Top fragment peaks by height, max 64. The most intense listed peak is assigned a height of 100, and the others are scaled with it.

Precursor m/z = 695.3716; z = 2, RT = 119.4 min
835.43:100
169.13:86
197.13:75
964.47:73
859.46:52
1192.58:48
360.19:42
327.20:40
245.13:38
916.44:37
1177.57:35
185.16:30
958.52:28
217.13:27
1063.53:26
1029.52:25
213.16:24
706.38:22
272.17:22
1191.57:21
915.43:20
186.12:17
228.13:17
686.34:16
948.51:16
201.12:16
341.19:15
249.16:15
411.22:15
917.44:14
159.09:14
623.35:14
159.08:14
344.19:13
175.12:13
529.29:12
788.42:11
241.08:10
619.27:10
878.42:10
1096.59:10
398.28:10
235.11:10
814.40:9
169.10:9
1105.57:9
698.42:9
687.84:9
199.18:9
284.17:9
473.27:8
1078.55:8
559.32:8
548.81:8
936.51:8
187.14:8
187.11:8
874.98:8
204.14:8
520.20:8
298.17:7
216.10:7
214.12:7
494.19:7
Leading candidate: VLNVEEFSSIPR [high]
Chemical formula: C62H100N16O20; Calculated monoisotopic mass: 1388.7300 Da; Mass error: -1.0 ppm; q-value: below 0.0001; Taxon: Aquifex aeolicus; Observed mass: 1388.729 Da; Residues the ladder does not order: V1-L2, S8-I10
Annotation:
835.43,y7
964.47,y8
327.20,b3
1177.57,y10
185.16,a2
1063.53,y9
213.16,b2
706.38,y6
272.17,y2
175.12,y1
814.40,b7-NH3
559.32,y5
298.17,internal SIP

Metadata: Taxonomy: Aquifex aeolicus. Proteolytic enzyme: trypsin. Spectra from Q Exactive, fragmentation method HCD.